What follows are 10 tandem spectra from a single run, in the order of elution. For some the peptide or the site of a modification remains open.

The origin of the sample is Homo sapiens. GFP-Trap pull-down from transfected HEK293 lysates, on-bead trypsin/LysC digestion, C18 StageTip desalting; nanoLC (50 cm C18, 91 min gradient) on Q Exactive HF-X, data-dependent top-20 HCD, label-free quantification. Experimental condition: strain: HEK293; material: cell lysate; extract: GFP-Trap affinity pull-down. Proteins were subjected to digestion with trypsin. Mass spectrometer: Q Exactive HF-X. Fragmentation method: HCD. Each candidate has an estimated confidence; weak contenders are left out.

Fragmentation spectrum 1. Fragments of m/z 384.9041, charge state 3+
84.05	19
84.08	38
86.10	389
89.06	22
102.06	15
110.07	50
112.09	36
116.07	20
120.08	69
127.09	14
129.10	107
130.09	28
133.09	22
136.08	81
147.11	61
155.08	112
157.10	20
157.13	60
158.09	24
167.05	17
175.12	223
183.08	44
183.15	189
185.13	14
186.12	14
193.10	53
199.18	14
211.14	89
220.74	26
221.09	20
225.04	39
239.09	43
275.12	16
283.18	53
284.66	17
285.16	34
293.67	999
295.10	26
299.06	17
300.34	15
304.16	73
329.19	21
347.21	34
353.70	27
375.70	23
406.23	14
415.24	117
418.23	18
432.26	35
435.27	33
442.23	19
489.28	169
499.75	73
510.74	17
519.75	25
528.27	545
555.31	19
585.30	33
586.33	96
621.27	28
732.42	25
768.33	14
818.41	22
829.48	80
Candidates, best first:
  LPLPTDKIQK (90%)
Explained peaks: 84.05 is Q-NH3 immonium, 84.08 is K-NH3 immonium, 86.10 is L/I immonium, 129.10 is y1-H2O, 130.09 is y1-NH3, 147.11 is y1, 183.15 is a2, 211.14 is b2, 347.21 is y9 3+, 406.23 is y7-H2O 2+, 415.24 is y7 2+, 442.23 is int(PTDK), 555.31 is int(PTDKI), 732.42 is y6, 829.48 is y7

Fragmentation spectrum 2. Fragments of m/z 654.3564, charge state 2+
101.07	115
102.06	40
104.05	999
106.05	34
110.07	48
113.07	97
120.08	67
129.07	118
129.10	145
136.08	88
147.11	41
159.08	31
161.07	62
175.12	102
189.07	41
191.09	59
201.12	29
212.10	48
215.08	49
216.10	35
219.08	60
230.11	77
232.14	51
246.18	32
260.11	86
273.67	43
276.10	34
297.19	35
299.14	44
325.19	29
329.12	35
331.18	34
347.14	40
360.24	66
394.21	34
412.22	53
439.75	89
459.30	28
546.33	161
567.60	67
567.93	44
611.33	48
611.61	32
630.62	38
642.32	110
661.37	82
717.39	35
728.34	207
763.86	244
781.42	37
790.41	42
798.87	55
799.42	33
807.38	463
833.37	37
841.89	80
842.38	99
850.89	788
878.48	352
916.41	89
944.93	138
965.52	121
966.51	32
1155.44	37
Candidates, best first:
  AGTLSPGLGPQGPR (99%)
Explained peaks: 101.07 is a2, 129.07 is b2, 175.12 is y1, 212.10 is b3-H2O, 230.11 is b3, 325.19 is b4-H2O, 412.22 is b5-H2O, 439.75 is y9 2+, 611.33 is y6, 781.42 is y8, 878.48 is y9, 965.52 is y10

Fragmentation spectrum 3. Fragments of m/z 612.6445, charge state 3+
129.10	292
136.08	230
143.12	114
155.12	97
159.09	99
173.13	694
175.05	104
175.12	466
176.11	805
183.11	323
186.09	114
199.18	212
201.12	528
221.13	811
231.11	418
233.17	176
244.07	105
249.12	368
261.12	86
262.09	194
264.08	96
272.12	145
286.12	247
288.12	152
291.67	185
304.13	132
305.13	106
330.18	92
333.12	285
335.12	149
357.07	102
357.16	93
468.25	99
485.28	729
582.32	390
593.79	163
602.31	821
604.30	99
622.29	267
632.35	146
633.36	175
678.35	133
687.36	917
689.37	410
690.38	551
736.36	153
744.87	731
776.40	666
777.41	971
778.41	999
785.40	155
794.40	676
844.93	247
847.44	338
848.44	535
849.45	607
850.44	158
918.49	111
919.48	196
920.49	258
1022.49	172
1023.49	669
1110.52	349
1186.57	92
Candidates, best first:
  FTVDGIPYFVDHNRR (99%)
Explained peaks: 136.08 is Y immonium, 175.12 is y1, 221.13 is a2, 231.11 is b2-H2O, 249.12 is b2, 272.12 is int(VDG), 291.67 is y4 2+, 330.18 is b3-H2O, 582.32 is y4, 593.79 is y9-NH3 2+, 602.31 is y9 2+, 622.29 is int(PYFVD), 678.35 is y11-H2O 2+, 687.36 is y11 2+, 736.36 is y12-NH3 2+, 744.87 is y12 2+, 778.41 is y6-H2O, 785.40 is y13-H2O 2+, 794.40 is y13 2+, 844.93 is y14 2+, 1022.49 is b9-H2O, 1186.57 is y9-NH3

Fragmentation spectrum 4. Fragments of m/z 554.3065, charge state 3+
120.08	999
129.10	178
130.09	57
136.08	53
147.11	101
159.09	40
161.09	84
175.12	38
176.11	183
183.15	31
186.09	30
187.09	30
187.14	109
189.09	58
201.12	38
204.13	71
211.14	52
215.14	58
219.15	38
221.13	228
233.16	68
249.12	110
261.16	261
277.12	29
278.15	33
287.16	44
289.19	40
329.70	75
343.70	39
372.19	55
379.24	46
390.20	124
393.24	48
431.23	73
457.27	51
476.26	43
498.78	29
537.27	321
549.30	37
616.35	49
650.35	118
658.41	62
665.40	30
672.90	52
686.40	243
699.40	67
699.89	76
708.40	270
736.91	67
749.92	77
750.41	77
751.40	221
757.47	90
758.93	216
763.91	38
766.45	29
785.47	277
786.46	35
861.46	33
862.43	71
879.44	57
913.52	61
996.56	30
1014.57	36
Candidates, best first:
  TSEVVRLPYPLQMK (90%)
Explained peaks: 129.10 is y1-H2O, 130.09 is y1-NH3, 136.08 is Y immonium, 147.11 is y1, 161.09 is a2, 189.09 is b2, 278.15 is y2, 616.35 is y5, 736.91 is y12 2+

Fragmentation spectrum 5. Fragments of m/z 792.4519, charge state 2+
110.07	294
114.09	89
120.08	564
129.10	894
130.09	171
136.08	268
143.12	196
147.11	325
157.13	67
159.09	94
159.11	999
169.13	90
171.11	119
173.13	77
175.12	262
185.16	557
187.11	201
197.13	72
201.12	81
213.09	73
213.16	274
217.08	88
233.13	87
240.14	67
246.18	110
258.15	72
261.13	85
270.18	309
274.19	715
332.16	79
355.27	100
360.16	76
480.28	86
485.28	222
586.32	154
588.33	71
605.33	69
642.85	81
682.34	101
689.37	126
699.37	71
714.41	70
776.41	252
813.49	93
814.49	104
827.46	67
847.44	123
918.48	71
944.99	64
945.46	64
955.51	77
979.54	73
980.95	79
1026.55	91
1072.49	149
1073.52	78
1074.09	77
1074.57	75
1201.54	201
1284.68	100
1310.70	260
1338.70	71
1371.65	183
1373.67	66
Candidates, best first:
  GVPRDFILPISDVR (60%)
Explained peaks: 120.08 is F immonium, 129.10 is a2, 175.12 is y1, 274.19 is y2, 714.41 is y12 2+, 1310.70 is b12
Looks chimeric with: VIGIECSSISDYAVK [z=2] - 147.11 is y1, 213.16 is b2, 246.18 is y2, 270.18 is b3, 480.28 is y4, 682.34 is y6, 1072.49 is y10, 1201.54 is y11, 1371.65 is y13

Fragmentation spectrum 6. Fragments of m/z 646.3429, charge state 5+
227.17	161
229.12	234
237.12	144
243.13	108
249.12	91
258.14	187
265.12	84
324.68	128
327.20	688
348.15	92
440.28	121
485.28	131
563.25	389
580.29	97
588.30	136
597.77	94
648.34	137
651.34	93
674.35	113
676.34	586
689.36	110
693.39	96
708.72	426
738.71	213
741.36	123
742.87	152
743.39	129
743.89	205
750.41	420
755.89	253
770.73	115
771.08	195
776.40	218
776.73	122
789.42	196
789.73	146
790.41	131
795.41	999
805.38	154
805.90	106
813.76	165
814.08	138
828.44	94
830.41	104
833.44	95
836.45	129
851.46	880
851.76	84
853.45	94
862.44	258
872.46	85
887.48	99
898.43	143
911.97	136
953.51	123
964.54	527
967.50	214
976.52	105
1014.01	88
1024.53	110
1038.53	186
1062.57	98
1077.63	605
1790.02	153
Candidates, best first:
  QRDYILEGEPGKVSNLQYLHSYLTYIK (90%)
Explained peaks: 563.25 is b4, 676.34 is b5, 708.72 is y18 3+, 743.39 is b13 2+, 743.89 is b13 2+ isotope, 770.73 is y20 3+, 789.42 is b6, 813.76 is y21 3+, 828.44 is y13 2+, 851.46 is y22 3+, 887.48 is y7, 976.52 is y16-H2O 2+, 1024.53 is y8, 1062.57 is y18 2+
Looks chimeric with: NVLLTGATGFLGK [z=2] - 327.20 is b3, 440.28 is b4, 693.39 is y7, 750.41 is y8, 964.54 is y10, 1077.63 is y11

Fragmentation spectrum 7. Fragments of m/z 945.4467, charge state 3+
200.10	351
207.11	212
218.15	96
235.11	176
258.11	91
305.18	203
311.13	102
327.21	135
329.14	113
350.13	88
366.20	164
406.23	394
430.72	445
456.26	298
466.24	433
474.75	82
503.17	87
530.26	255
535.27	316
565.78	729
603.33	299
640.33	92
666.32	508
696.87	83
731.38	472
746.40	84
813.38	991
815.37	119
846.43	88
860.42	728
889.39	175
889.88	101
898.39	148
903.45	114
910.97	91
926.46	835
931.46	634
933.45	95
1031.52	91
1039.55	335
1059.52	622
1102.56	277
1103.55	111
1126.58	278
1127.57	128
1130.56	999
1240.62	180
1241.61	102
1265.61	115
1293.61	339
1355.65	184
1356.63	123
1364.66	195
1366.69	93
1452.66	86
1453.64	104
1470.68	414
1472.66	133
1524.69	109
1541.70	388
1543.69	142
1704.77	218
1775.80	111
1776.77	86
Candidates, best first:
  RAVEFQEAQAYADDNSLLFMETSAK (99%)
Explained peaks: 200.10 is int(AQ), 207.11 is int(AY-CO), 218.15 is y2, 235.11 is int(AY), 258.11 is int(QE), 305.18 is y3, 311.13 is int(QEA-H2O), 327.21 is b3, 329.14 is int(QEA), 350.13 is int(YAD), 366.20 is b6 2+, 406.23 is y4, 430.72 is b7 2+, 456.26 is b4, 466.24 is b8 2+, 530.26 is b9 2+, 535.27 is y5, 565.78 is b10 2+, 603.33 is b5, 666.32 is y6, 731.38 is b6, 813.38 is y7, 860.42 is b7, 889.39 is b16-H2O 2+, 889.88 is b16-NH3 2+, 898.39 is b16 2+, 926.46 is y8, 931.46 is b8, 1039.55 is y9, 1059.52 is b9, 1102.56 is a10, 1126.58 is y10, 1130.56 is b10, 1240.62 is y11, 1293.61 is b11, 1355.65 is y12, 1364.66 is b12, 1452.66 is y13-H2O, 1453.64 is y13-NH3, 1470.68 is y13, 1524.69 is y14-NH3, 1541.70 is y14, 1704.77 is y15, 1775.80 is y16

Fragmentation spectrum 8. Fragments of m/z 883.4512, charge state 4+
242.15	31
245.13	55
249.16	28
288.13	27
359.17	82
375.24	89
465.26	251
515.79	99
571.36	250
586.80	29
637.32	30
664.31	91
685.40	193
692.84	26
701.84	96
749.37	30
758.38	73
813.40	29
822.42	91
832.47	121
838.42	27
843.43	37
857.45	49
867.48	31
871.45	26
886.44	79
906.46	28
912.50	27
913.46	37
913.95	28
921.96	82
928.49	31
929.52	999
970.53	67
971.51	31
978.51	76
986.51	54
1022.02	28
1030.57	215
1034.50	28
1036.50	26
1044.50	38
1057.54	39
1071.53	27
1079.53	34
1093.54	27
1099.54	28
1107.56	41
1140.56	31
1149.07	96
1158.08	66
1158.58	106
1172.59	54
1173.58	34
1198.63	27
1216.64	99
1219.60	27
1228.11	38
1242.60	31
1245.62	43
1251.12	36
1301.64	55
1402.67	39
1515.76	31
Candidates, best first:
  VDKDRSGVISDTELQQALSNGTWTPFNPVTVR (99%)
Explained peaks: 242.15 is int(LQ), 245.13 is int(PF), 288.13 is int(TW), 359.17 is int(PFN), 375.24 is y3, 465.26 is y8 2+, 515.79 is y9 2+, 571.36 is y5, 586.80 is b11 2+, 637.32 is b12 2+, 685.40 is y6, 692.84 is b13-H2O 2+, 701.84 is b13 2+, 749.37 is b14-H2O 2+, 758.38 is b7, 813.40 is b15-H2O 2+, 822.42 is b15 2+, 832.47 is y7, 857.45 is b8, 871.45 is y16-H2O 2+, 886.44 is b16 2+, 912.50 is y8-NH3, 921.96 is b17 2+, 929.52 is y8, 970.53 is b9, 978.51 is b18 2+, 1022.02 is b19 2+, 1030.57 is y9, 1107.56 is b21 2+, 1149.07 is b22-H2O 2+, 1158.08 is b22 2+, 1158.58 is b22 2+ isotope, 1172.59 is b11, 1198.63 is y10-H2O, 1216.64 is y10, 1242.60 is b23-NH3 2+, 1251.12 is b23 2+, 1301.64 is b24 2+, 1402.67 is b13, 1515.76 is b14

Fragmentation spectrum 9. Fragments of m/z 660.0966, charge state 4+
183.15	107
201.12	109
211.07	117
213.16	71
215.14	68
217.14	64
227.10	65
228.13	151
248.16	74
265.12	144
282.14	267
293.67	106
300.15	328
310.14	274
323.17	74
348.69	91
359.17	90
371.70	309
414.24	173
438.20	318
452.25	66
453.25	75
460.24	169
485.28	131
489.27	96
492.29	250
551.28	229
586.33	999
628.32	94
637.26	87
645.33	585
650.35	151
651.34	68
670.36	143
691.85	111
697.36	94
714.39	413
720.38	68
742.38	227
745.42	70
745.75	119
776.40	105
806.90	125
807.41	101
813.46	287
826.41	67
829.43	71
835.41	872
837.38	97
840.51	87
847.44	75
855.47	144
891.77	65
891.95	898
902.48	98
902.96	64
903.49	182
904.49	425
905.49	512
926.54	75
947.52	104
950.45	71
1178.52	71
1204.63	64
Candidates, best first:
  TGKPFNPLLGETYELVRDDLGFR (90%)
Explained peaks: 282.14 is int(LGE-H2O), 300.15 is int(LGE), 323.17 is b6 2+, 359.17 is int(PFN), 371.70 is b7 2+, 492.29 is y4, 645.33 is b6, 691.85 is y11 2+, 714.39 is a7, 742.38 is b7, 806.90 is y13 2+, 835.41 is y14 2+, 855.47 is b8, 891.95 is y15 2+

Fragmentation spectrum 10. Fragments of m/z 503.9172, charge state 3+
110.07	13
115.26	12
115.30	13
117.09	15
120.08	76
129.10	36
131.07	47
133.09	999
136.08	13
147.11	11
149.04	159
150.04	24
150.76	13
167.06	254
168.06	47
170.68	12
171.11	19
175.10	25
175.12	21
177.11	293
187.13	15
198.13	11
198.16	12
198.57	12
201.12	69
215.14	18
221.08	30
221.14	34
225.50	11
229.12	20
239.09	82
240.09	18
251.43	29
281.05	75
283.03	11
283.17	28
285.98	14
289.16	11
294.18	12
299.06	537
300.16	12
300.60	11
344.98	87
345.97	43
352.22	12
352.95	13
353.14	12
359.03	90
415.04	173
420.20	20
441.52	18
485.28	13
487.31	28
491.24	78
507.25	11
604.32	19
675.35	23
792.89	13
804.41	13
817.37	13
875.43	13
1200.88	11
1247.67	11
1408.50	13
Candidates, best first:
  DLTSFAAEAIAMNR (90%)
Explained peaks: 120.08 is F immonium, 175.12 is y1, 201.12 is a2, 229.12 is b2, 289.16 is y2, 420.20 is y3, 491.24 is y4, 604.32 is y5, 675.35 is y6, 804.41 is y7, 817.37 is b8-H2O, 875.43 is y8